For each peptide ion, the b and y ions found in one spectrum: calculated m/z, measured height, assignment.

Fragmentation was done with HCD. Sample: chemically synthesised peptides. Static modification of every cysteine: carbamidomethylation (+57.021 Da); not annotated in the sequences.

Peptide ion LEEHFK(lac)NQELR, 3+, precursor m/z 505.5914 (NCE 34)
  175.119(57) y(1)
  243.134(20) b(2)
  288.203(78) y(2)
  372.177(3) b(3)
  417.246(34) y(3)
  503.769(7) y(7)++
  509.235(15) b(4)
  545.304(37) y(4)
  549.764(3) b(8)++
  572.299(54) y(8)++
  614.286(3) b(9)++
  636.820(11) y(9)++
  656.304(13) b(5)
  659.347(79) y(5)
  701.341(22) y(10)++
  856.420(11) b(6)
  859.463(60) y(6)
  970.463(5) b(7)
  1006.532(100) y(7)
  1143.591(6) y(8)

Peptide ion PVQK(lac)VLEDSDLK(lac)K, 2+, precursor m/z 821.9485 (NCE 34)
  147.113(56) y(1)
  197.128(47) b(2)
  325.187(100) b(3)
  347.229(72) y(2)
  369.231(18) b(6)++
  460.313(34) y(3)
  525.303(74) b(4)
  575.340(14) y(4)
  624.372(40) b(5)
  662.372(29) y(5)
  737.456(12) b(6)
  777.399(31) y(6)
  906.441(42) y(7)
  1019.526(96) y(8)
  1118.594(82) y(9)
  1318.710(44) y(10)
  1446.769(12) y(11)

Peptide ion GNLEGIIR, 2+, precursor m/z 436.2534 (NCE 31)
  172.072(29) b(2)
  175.119(72) y(1)
  285.156(5) b(3)
  288.203(100) y(2)
  401.287(1) y(3)
  414.198(1) b(4)
  458.309(38) y(4)
  587.351(21) y(5)
  697.388(1) b(7)
  700.435(30) y(6)

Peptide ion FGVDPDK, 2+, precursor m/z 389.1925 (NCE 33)
  147.113(22) y(1)
  205.097(14) b(2)
  262.140(21) y(2)
  304.166(2) b(3)
  359.193(100) y(3)
  419.193(2) b(4)
  474.219(12) y(4)
  573.288(5) y(5)
  630.309(30) y(6)

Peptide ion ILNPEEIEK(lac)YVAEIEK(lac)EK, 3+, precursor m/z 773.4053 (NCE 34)
  147.113(8) y(1)
  227.175(22) b(2)
  276.155(10) y(2)
  341.218(14) b(3)
  476.271(31) y(3)
  567.314(5) b(5)
  605.314(30) y(4)
  651.335(3) b(10)++
  696.356(17) b(6)
  718.398(35) y(5)
  809.440(12) b(7)
  847.441(36) y(6)
  918.478(100) y(7)
  938.483(19) b(8)
  1017.546(40) y(8)
  1138.599(18) b(9)
  1180.610(23) y(9)
  1301.662(6) b(10)
  1380.726(5) y(10)
  1509.768(4) y(11)

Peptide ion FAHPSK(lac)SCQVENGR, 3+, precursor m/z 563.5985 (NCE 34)
  175.119(10) y(1)
  219.113(2) b(2)
  232.140(8) y(2)
  287.651(2) y(5)++
  346.183(33) y(3)
  356.172(37) b(3)
  370.690(8) b(6)++
  414.206(14) b(7)++
  453.224(1) b(4)
  475.226(100) y(4)
  540.257(4) b(5)
  574.294(76) y(5)
  575.269(1) y(9)++
  702.353(37) y(6)
  740.373(21) b(6)
  757.838(1) b(13)++
  827.405(23) b(7)

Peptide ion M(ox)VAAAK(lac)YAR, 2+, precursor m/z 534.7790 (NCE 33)
  175.119(7) y(1)
  246.156(3) y(2)
  247.111(19) b(2)
  305.171(1) y(4)++
  318.148(20) b(3)
  340.690(1) y(5)++
  376.208(1) y(6)++
  389.185(2) b(4)
  409.219(10) y(3)
  411.727(1) y(7)++
  460.222(1) b(5)
  609.336(13) y(4)
  660.339(1) b(6)
  680.373(25) y(5)
  751.410(49) y(6)
  822.447(100) y(7)
  921.515(10) y(8)

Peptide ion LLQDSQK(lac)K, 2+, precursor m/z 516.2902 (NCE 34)
  147.113(34) y(1)
  227.175(33) b(2)
  281.663(5) y(4)++
  347.229(60) y(2)
  475.287(8) y(3)
  562.320(46) y(4)
  677.346(66) y(5)
  805.405(100) y(6)
  918.489(37) y(7)

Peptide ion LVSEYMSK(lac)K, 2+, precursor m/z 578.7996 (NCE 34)
  147.113(13) y(1)
  213.160(24) b(2)
  300.192(5) b(3)
  347.229(23) y(2)
  434.261(31) y(3)
  522.258(3) y(8)++
  565.301(23) y(4)
  728.365(32) y(5)
  857.407(8) y(6)
  944.439(100) y(7)
  1043.508(11) y(8)

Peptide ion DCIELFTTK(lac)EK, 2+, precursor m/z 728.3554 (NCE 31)
  147.113(29) y(1)
  276.155(20) y(2)
  389.149(1) b(3)
  476.271(46) y(3)
  518.192(1) b(4)
  577.319(34) y(4)
  631.276(1) b(5)
  678.367(66) y(5)
  825.435(100) y(6)
  938.519(90) y(7)
  980.439(2) b(8)
  1067.562(89) y(8)
  1180.646(37) y(9)

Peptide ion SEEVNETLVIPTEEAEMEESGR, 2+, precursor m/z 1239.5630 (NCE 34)
  175.119(5) y(1)
  217.082(13) b(2)
  232.140(1) y(2)
  319.172(6) y(3)
  346.124(16) b(3)
  445.193(6) b(4)
  448.215(6) y(4)
  559.236(2) b(5)
  688.278(5) b(6)
  708.298(7) y(6)
  789.326(2) b(7)
  837.341(3) y(7)
  902.410(4) b(8)
  908.378(8) y(8)
  1001.479(3) b(9)
  1037.420(4) y(9)
  1166.463(2) y(10)
  1267.511(3) y(11)
  1364.563(100) y(12)
  1477.647(31) y(13)
  1576.716(17) y(14)
  1689.800(6) y(15)
  1790.848(5) y(16)

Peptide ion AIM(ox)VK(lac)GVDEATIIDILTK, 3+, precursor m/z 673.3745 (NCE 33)
  147.113(11) y(1)
  185.128(16) b(2)
  248.160(27) y(2)
  332.164(49) b(3)
  361.245(22) y(3)
  408.265(2) y(7)++
  431.232(18) b(4)
  451.736(3) b(8)++
  474.329(21) y(4)
  516.258(3) b(9)++
  589.356(35) y(5)
  631.348(26) b(5)
  688.370(16) b(6)
  702.440(100) y(6)
  787.438(17) b(7)
  815.524(34) y(7)
  902.465(9) b(8)
  916.571(41) y(8)
  987.608(12) y(9)
  1031.508(10) b(9)
  1102.545(4) b(10)
  1116.651(4) y(10)
  1203.593(3) b(11)
  1231.678(6) y(11)
  1387.768(4) y(13)

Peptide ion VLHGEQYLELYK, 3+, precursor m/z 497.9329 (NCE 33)
  147.113(77) y(1)
  213.160(2) b(2)
  268.645(3) b(5)++
  310.176(90) y(2)
  332.674(9) b(6)++
  333.197(3) y(5)++
  350.219(36) b(3)
  407.240(12) b(4)
  414.206(2) b(7)++
  423.260(47) y(3)
  536.283(37) b(5)
  552.303(100) y(4)
  640.320(6) y(10)++
  664.341(83) b(6)
  665.387(64) y(5)
  827.405(50) b(7)
  828.450(17) y(6)
  940.489(7) b(8)
  1069.531(5) b(9)
  1142.573(4) y(9)

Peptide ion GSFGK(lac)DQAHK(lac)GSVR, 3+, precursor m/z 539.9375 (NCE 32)
  145.061(16) b(2)
  175.119(14) y(1)
  274.187(2) y(2)
  292.129(2) b(3)
  349.151(1) b(4)
  361.219(3) y(3)
  378.212(7) y(6)++
  396.680(2) b(7)++
  413.730(9) y(7)++
  418.241(25) y(4)
  477.759(9) y(8)++
  535.273(38) y(9)++
  600.786(1) b(10)++
  618.357(24) y(5)
  635.331(23) y(10)++
  663.842(100) y(11)++
  737.376(23) y(12)++
  755.416(20) y(6)
  780.892(1) y(13)++
  792.352(1) b(7)
  826.453(11) y(7)
  954.512(4) y(8)
  1000.448(1) b(9)
  1069.538(8) y(9)